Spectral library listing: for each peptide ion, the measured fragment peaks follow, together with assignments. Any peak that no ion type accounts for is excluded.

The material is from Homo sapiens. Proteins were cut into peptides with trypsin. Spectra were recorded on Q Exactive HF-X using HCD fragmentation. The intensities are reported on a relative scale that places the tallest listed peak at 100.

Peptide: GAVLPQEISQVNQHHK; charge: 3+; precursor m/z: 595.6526
> 129.066 <10> b2
> 129.102 <42> y1-H2O
> 130.086 <13> y1-NH3
> 147.113 <18> y1
> 228.134 <100> b3
> 284.171 <12> y2
> 663.330 <12> y5
> 665.331 <10> y11-H2O++
> 665.825 <10> y11-NH3++
> 713.859 <8> y12-H2O++
> 714.354 <12> y12-NH3++
> 722.867 <77> y12++
> 762.393 <11> y6
> 779.412 <10> y13++
> 977.494 <23> y8
> 1090.568 <10> y9
> 1219.615 <13> y10
How sure: confident, 99%